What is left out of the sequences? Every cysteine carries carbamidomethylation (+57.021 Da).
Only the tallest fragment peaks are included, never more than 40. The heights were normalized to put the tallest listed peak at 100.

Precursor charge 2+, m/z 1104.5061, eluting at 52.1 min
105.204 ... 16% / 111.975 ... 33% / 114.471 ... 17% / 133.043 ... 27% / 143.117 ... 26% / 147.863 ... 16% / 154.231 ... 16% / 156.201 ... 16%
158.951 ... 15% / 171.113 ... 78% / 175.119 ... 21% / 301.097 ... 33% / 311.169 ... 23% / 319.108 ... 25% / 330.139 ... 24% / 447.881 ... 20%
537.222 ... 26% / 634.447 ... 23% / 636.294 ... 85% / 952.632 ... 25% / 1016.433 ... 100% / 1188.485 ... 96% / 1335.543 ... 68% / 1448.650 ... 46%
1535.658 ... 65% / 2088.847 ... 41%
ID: AVACSALSIFGDHQDVMACR (probable)
Modifications: only the fixed ones
Precursor mass error: +2.5 ppm
Matched intensity: 71%
Bonds covered: 9 of 19
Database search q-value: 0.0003
Precursor neutral mass: 2206.998 Da
Assignments:
105.204 ... 16% unknown / 111.975 ... 33% unknown / 114.471 ... 17% unknown / 133.043 ... 27% Imm-C(cam) / 143.117 ... 26% a2 / 147.863 ... 16% unknown / 154.231 ... 16% unknown / 156.201 ... 16% unknown
158.951 ... 15% unknown / 171.113 ... 78% b2 / 175.119 ... 21% y1 / 301.097 ... 33% int. ACS-H2O / 311.169 ... 23% unknown / 319.108 ... 25% int. ACS / 330.139 ... 24% unknown / 447.881 ... 20% unknown
537.222 ... 26% y4 / 634.447 ... 23% unknown / 636.294 ... 85% y5 / 952.632 ... 25% unknown / 1016.433 ... 100% y8 / 1188.485 ... 96% y10 / 1335.543 ... 68% y11 / 1448.650 ... 46% y12
1535.658 ... 65% y13 / 2088.847 ... 41% unknown

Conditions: Sample details: organism: Treponema pedis; material: cell pellet. Proteolytic enzyme: trypsin. Mass spectrometer: Q Exactive.